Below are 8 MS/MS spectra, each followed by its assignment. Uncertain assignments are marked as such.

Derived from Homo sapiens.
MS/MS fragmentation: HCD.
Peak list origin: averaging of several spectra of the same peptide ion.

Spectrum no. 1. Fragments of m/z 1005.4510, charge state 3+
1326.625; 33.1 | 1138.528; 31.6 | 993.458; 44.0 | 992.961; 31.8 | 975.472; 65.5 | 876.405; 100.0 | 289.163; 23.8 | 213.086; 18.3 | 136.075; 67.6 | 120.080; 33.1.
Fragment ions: 289.163 is y2, 876.405 is y7, 975.472 is y8, 1138.528 is y9, 1326.625 is y11, 992.961 is y17 2+, 120.080 is imm(F), 136.075 is imm(Y), 993.458 is y17 2+ iso1
Interpretation: ISLEDENDNPPSFTETSYVTEVEENR (about even, 60%)

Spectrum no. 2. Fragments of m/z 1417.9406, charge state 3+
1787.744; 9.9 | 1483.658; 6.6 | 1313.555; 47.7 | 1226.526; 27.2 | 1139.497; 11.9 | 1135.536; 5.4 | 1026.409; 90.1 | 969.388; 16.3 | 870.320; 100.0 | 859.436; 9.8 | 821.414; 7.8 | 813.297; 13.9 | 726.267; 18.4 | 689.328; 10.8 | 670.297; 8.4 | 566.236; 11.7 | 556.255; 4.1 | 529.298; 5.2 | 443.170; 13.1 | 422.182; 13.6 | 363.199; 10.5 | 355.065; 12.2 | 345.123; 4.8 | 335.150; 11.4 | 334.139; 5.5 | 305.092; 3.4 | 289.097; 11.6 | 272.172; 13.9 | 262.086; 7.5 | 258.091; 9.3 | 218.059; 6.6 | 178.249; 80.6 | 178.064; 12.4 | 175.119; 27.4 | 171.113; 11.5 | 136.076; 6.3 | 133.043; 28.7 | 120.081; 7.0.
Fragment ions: 175.119 is y1, 335.150 is y2, 422.182 is y3, 566.236 is y5, 726.267 is y6, 813.297 is y7, 870.320 is y8, 969.388 is y9, 1026.409 is y10, 1139.497 is y11, 1226.526 is y12, 1313.555 is y13, 1483.658 is y15, 1787.744 is y18, 171.113 is b2, 859.436 is b9, 218.059 is internal C(cam)G, 258.091 is internal PC(cam), 262.086 is internal TC(cam), 305.092 is internal GSC(cam), 443.170 is internal PC(cam)GQ, 556.255 is internal PC(cam)GQL, 670.297 is internal PC(cam)GQLN, 133.043 is imm(C(cam))
Interpretation: VAVSTGLC(cam)APC(cam)GQLNTTC(cam)GGGSC(cam)GVGSC(cam)GISSLGVGSC(cam)GSSC(cam)R (highly likely, 90%)
Modified residues: carbamidomethylation on C8, carbamidomethylation on C11, carbamidomethylation on C18, carbamidomethylation on C23, carbamidomethylation on C28, carbamidomethylation on C38 and carbamidomethylation on C42; Protein match: Keratin, type II cuticular Hb1 (KRT81, Q14533); Residues: 461-503

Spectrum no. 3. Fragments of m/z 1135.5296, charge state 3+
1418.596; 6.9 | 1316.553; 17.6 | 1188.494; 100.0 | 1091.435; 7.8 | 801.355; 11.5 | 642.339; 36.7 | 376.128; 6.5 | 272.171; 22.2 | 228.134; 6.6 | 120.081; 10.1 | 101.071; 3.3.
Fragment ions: 272.171 is y2, 642.339 is y5, 1091.435 is y8, 1188.494 is y9, 1316.553 is y10, 228.134 is b2, 801.355 is b7, 376.128 is internal SC(cam)Q, 101.071 is imm(Q), 120.081 is imm(F)
Interpretation: LNSC(cam)QPTPGLETLNLTTFTQPC(cam)C(cam)EPC(cam)LPR (highly likely, 90%)
Modified residues: carbamidomethylation on C4, carbamidomethylation on C22, carbamidomethylation on C23 and carbamidomethylation on C26

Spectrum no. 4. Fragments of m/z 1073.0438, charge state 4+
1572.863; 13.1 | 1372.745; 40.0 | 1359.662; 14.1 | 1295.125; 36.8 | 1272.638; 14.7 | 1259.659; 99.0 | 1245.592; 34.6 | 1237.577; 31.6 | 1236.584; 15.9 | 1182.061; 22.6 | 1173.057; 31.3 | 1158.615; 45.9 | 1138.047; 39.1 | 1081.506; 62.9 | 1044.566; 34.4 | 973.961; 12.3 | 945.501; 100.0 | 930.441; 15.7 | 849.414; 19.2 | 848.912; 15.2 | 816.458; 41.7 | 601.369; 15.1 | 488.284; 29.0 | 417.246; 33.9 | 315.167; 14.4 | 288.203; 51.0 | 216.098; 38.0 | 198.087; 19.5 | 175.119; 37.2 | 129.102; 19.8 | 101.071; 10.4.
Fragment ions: 175.119 is y1, 288.203 is y2, 417.246 is y3, 488.284 is y4, 601.369 is y5, 816.458 is y7, 945.501 is y8, 1044.566 is y9, 1158.615 is y10, 1259.659 is y11, 1372.745 is y12, 1572.863 is y14, 1272.638 is b11, 848.912 is b15 2+, 930.441 is b16 2+, 973.961 is b17 2+, 1081.506 is b19 2+, 1138.047 is b20 2+, 1245.592 is b22 2+, 1295.125 is b23 2+, 1173.057 is b21-NH3 2+, 1236.584 is b22-H2O 2+, 198.087 is internal NT-H2O, 216.098 is internal NT, 315.167 is internal SQV, 101.071 is imm(Q), 849.414 is b15 2+ iso1
Interpretation: LRDSLENTLTESEAHYSSQLSQVQSLITNVESQLAEIR (almost certain, 99%)
Modified residues: none; Protein match: Keratin, type I cuticular Ha4 (KRT34, O76011); Residues: 292-329

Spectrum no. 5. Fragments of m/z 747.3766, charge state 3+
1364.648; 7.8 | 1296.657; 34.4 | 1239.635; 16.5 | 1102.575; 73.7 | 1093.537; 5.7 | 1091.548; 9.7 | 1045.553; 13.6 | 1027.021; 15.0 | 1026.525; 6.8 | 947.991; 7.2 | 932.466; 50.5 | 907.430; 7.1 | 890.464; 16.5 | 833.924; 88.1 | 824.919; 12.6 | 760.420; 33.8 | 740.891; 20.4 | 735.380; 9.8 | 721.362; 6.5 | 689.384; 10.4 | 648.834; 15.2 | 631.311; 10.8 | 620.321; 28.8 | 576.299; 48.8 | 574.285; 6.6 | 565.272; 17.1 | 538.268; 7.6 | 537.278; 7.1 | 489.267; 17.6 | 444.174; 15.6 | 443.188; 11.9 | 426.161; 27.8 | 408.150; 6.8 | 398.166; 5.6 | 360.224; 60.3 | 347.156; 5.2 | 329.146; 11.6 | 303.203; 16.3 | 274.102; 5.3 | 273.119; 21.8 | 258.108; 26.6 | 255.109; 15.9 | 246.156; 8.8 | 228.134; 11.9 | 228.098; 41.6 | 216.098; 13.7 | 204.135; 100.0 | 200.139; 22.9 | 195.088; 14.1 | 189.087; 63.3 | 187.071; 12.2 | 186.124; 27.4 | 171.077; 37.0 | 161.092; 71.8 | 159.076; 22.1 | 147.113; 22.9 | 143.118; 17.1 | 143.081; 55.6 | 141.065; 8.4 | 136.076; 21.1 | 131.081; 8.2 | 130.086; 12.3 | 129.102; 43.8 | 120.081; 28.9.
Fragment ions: 147.113 is y1, 204.135 is y2, 303.203 is y3, 360.224 is y4, 489.267 is y5, 576.299 is y6, 689.384 is y7, 760.420 is y8, 932.466 is y10, 1045.553 is y11, 1102.575 is y12, 1239.635 is y13, 620.321 is y13 2+, 1296.657 is y14, 648.834 is y14 2+, 740.891 is y16 2+, 833.924 is y18 2+, 890.464 is y19 2+, 1026.525 is y22 2+, 189.087 is b2, 347.156 is b4, 574.285 is b6, 631.311 is b7, 129.102 is y1-H2O, 130.086 is y1-NH3, 186.124 is y2-H2O, 824.919 is y18-H2O 2+, 171.077 is b2-H2O, 228.098 is b3-H2O, 329.146 is b4-H2O, 443.188 is b5-H2O, 444.174 is b5-NH3, 161.092 is a2, 131.081 is internal TG-CO, 141.065 is internal TG-H2O, 159.076 is internal TG, 187.071 is internal GE, 195.088 is internal GH, 200.139 is internal NI-CO, 216.098 is internal TN, 228.134 is internal NI, 255.109 is internal GTN-H2O, 258.108 is internal GEA, 273.119 is internal GTN, 274.102 is internal SEG, 1027.021 is y22 2+ iso1
Interpretation: STGTNIGEALGHGLGDALSEGVGK (almost certain, 99%)
Modified residues: none; Protein match: Dermokine (DMKN, Q6E0U4); Residues: 30-53

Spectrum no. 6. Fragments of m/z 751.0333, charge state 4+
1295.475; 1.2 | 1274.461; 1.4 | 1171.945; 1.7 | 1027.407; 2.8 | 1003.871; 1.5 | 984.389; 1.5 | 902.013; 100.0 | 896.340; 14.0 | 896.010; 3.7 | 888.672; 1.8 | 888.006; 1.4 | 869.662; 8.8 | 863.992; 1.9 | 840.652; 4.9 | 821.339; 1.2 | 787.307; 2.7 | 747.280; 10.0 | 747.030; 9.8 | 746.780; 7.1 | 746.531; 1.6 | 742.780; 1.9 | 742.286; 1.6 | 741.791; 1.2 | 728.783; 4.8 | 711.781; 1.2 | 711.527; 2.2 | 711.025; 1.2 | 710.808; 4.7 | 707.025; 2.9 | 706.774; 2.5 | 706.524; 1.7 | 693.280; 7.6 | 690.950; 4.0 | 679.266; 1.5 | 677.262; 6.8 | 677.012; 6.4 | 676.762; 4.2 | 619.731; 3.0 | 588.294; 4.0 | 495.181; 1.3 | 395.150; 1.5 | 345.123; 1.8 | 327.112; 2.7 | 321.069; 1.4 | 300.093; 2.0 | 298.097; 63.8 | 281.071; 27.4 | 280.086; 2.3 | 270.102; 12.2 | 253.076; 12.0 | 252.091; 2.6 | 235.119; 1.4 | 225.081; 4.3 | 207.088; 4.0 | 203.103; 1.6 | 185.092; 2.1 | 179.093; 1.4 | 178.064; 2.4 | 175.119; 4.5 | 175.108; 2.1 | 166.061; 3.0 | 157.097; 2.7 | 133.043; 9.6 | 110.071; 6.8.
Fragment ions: 175.119 is y1, 588.294 is y5, 710.808 is y11 2+, 690.950 is y16 3+, 787.307 is y18 3+, 840.652 is y19 3+, 869.662 is y20 3+, 902.013 is y21 3+, 676.762 is y21 4+, 711.025 is y22 4+, 298.097 is b2, 395.150 is b3, 1027.407 is y16-NH3 2+, 1171.945 is y18-NH3 2+, 1295.475 is y20-NH3 2+, 280.086 is b2-H2O, 133.043 is a1, 270.102 is a2, 746.531 is p-H2O 4+, 746.780 is p-NH3 4+, 157.097 is internal PS-CO, 185.092 is internal PS, 235.119 is internal HP, 321.069 is internal C(cam)C(cam), 327.112 is internal PSC(cam)-H2O, 345.123 is internal PSC(cam), 110.071 is imm(H), 677.012 is y21 4+ iso1, 677.262 is y21 4+ iso2, 747.030 is p-NH3 4+ iso1, 747.280 is p-NH3 4+ iso2
Interpretation: C(cam)HPSC(cam)C(cam)ESSC(cam)C(cam)RPC(cam)C(cam)C(cam)VRPVC(cam)GR (highly likely, 90%)
Modified residues: carbamidomethylation on C1, carbamidomethylation on C5, carbamidomethylation on C6, carbamidomethylation on C10, carbamidomethylation on C11, carbamidomethylation on C14, carbamidomethylation on C15, carbamidomethylation on C16 and carbamidomethylation on C21; Protein match: Keratin-associated protein 4-5 (KRTAP4-5, Q9BYR2); Residues: 131-153

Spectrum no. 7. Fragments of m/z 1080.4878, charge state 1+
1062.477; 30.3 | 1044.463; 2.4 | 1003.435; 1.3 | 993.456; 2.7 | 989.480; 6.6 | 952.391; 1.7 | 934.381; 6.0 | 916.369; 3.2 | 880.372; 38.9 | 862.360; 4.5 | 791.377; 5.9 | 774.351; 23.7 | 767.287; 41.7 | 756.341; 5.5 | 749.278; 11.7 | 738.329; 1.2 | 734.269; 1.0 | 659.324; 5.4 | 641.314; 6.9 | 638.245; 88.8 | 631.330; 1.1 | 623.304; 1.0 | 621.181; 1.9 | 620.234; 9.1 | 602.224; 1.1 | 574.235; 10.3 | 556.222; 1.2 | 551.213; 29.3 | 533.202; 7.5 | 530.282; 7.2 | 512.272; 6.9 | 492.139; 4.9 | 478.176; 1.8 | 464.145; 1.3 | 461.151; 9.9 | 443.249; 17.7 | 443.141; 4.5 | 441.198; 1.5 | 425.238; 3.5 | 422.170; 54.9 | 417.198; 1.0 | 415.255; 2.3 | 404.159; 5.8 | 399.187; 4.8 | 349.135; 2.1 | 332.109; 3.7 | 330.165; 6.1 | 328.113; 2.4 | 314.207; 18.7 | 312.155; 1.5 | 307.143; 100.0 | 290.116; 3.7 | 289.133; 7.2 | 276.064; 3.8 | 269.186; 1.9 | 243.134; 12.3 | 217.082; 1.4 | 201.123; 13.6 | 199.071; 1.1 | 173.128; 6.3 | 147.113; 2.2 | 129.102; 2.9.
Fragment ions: 147.113 is y1, 307.143 is y2, 422.170 is y3, 551.213 is y4, 638.245 is y5, 767.287 is y6, 880.372 is y7, 993.456 is y8, 201.123 is b2, 314.207 is b3, 443.249 is b4, 530.282 is b5, 659.324 is b6, 774.351 is b7, 934.381 is b8, 129.102 is y1-H2O, 289.133 is y2-H2O, 404.159 is y3-H2O, 533.202 is y4-H2O, 620.234 is y5-H2O, 749.278 is y6-H2O, 862.360 is y7-H2O, 425.238 is b4-H2O, 512.272 is b5-H2O, 641.314 is b6-H2O, 756.341 is b7-H2O, 916.369 is b8-H2O, 173.128 is a2, 415.255 is a4, 631.330 is a6, 1062.477 is p-H2O, 199.071 is internal ES-H2O, 217.082 is internal ES, 243.134 is internal LE, 276.064 is internal DC(cam), 312.155 is internal LES-H2O, 330.165 is internal LES, 332.109 is internal SED, 461.151 is internal ESED, 492.139 is internal SEDC(cam)
Interpretation: SLLESEDC(cam)K (almost certain, 99%)
Modified residues: carbamidomethylation on C8

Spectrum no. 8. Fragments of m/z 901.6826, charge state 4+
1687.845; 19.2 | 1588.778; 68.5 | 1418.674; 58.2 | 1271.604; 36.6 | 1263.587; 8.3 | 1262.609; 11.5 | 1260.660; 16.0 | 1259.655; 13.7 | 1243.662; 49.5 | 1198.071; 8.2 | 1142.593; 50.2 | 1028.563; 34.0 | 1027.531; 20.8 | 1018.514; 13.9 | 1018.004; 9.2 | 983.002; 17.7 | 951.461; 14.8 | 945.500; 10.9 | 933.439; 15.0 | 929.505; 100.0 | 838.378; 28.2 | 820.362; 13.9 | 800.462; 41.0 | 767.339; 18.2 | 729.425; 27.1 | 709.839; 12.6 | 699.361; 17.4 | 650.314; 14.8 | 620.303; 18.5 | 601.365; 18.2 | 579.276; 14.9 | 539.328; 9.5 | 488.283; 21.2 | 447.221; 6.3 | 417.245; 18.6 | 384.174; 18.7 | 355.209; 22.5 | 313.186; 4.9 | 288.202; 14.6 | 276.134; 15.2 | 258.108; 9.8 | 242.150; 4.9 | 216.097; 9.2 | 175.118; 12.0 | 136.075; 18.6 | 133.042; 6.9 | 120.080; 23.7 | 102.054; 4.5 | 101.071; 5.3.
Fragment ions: 175.118 is y1, 288.202 is y2, 417.245 is y3, 488.283 is y4, 601.365 is y5, 729.425 is y6, 800.462 is y7, 929.505 is y8, 1028.563 is y9, 1243.662 is y11, 313.186 is internal QLA, 101.071 is imm(Q), 102.054 is imm(E), 133.042 is imm(C(cam)), 136.075 is imm(Y)
Interpretation: TLTESEARYSSQLAQM(ox)QC(cam)M(ox)ITNVEAQLAEIR (highly likely, 90%)
Modified residues: oxidation on M16, carbamidomethylation on C18 and oxidation on M19; Protein match: Keratin, type I cuticular Ha2 (KRT32, Q14532); Residues: 339-369